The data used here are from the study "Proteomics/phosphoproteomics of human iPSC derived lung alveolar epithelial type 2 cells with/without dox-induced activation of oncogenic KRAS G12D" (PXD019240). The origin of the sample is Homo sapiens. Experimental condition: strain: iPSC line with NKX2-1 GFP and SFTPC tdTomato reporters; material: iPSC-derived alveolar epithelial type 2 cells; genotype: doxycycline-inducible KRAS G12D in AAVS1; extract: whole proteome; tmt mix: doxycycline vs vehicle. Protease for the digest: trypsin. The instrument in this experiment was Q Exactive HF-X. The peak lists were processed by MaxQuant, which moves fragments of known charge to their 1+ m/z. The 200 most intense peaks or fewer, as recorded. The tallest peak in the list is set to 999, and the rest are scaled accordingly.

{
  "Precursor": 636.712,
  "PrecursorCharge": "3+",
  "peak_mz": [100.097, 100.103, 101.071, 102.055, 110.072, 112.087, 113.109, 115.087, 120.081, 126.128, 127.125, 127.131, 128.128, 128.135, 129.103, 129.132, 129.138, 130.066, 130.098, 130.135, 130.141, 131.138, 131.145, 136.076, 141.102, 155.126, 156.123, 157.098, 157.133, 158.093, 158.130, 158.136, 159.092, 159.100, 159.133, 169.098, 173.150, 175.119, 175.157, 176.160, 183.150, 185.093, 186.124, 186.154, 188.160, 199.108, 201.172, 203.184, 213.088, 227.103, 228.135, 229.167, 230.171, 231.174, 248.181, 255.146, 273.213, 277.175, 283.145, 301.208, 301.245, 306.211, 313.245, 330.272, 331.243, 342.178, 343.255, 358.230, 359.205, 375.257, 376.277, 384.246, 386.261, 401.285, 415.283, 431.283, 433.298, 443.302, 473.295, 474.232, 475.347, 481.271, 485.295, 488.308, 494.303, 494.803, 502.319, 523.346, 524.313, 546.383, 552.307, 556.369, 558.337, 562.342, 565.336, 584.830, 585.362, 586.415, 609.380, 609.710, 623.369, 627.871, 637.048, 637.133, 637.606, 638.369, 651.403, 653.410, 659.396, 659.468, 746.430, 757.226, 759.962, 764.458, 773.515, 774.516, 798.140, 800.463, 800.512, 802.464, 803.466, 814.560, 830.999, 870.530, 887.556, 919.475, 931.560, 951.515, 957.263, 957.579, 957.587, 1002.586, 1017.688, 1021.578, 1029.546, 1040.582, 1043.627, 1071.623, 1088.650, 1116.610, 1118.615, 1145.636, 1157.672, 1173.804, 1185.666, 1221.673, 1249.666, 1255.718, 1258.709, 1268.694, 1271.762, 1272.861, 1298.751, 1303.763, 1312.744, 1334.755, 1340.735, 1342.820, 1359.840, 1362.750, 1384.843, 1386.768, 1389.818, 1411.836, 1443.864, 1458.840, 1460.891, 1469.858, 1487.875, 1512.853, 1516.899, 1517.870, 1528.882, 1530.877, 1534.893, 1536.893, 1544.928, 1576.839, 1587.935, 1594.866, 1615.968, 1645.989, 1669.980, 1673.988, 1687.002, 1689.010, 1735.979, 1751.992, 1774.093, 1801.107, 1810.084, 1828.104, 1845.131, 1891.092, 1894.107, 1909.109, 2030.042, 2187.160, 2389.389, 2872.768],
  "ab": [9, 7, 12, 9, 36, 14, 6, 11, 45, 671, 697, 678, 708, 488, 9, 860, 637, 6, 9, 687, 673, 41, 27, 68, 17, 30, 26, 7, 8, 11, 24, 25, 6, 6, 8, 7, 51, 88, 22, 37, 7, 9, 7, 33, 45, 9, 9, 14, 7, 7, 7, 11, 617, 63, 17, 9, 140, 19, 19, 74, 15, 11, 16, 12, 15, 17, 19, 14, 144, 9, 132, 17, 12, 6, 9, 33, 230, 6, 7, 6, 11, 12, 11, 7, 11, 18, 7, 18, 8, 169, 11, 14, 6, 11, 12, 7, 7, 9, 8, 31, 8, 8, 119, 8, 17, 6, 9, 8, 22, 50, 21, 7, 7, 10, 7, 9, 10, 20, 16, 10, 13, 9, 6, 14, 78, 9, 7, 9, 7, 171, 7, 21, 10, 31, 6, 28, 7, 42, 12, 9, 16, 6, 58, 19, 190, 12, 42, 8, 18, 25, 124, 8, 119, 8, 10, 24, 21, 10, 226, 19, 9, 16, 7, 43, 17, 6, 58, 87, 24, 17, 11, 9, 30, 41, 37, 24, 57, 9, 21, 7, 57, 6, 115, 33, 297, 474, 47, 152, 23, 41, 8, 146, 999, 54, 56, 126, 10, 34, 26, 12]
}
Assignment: [TMT6plex]-AM[Oxidation]TK[TMT6plex]DNNLLGK[TMT6plex] (confident, 99%)
Modifications: a TMT 6/10/11-plex tag on the N-terminus, oxidation on M2, a TMT 6/10/11-plex tag on K4 and a TMT 6/10/11-plex tag on K11; Elemental formula: C74[13C]12H149N18[15N]3O24S; Monoisotopic mass: 1907.1119 Da; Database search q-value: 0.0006; Residues whose order the peaks leave open: none
Peak annotations:
tag reporter: 129.132
tag reporter: 128.128
tag reporter: 127.125
tag reporter: 130.135
tag reporter: 127.131
tag reporter: 130.141
tag reporter: 126.128
tag reporter: 129.138
whole tag: 230.171
tag reporter: 128.135
y2: 433.298
y8: 1359.840
b7-CH4SO: 1185.666
b5-CH4SO: 957.579
y3: 546.383
a1: 273.213
y1: 376.277
b8-CH4SO: 1298.751
y6: 887.556
b1: 301.208
whole tag isotope: 231.174
y9: 1460.891
y4: 659.468
b9-CH4SO: 1411.836
b7: 1249.666
b6-CH4SO: 1071.623
tag reporter: 131.138
b5: 1021.578
tag reporter: 131.145
a8: 1334.755
y7: 1002.586
b8: 1362.750
y9-NH3: 1443.864
b2-CH4SO: 384.246
y6-NH3: 870.530
a7: 1221.673
b3-CH4SO: 485.295
y8-NH3: 1342.820
y5: 773.515